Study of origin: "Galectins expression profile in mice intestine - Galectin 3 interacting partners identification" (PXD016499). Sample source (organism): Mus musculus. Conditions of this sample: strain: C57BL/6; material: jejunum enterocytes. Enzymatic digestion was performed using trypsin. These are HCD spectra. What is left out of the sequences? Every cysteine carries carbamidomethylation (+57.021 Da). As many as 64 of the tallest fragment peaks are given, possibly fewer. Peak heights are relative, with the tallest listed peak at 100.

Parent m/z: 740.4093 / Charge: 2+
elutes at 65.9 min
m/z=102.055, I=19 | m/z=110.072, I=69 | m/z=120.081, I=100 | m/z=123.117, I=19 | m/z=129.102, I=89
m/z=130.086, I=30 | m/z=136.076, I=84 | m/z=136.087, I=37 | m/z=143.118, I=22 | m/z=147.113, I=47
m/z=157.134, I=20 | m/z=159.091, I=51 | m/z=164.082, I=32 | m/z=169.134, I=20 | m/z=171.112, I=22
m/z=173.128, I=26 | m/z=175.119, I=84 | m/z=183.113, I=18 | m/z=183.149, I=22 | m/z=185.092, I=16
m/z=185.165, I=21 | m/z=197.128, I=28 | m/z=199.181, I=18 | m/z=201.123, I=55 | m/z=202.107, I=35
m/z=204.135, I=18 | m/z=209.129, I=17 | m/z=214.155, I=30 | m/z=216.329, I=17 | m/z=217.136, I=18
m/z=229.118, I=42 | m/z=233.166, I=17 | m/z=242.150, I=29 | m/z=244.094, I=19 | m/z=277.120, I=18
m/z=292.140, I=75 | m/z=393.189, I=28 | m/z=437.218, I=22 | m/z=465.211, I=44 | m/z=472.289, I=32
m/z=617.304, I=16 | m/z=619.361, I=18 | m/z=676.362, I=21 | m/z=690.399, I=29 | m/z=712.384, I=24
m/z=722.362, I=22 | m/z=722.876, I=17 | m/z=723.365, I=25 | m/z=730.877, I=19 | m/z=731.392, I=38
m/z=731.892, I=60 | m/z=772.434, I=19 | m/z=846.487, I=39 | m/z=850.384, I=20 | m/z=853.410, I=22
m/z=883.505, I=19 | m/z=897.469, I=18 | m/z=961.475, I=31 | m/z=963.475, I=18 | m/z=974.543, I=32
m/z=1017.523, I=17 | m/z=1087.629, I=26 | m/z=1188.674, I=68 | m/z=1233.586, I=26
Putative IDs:
1) [+26.0157]-HQTLQGVAFPISR (0.75)
Identified fragments:
imm. H	110.07
imm. F	120.08
a1	136.09
b1	164.08
y1	175.12
b2	292.14
b3	393.19
y4	472.29
b5-NH3	617.30
y5	619.36
y6	690.40
precursor-H2O++	731.39
precursor-NH3++	731.89
y7-NH3	772.43
y8	846.49
y9	974.54
y10	1087.63
y11	1188.67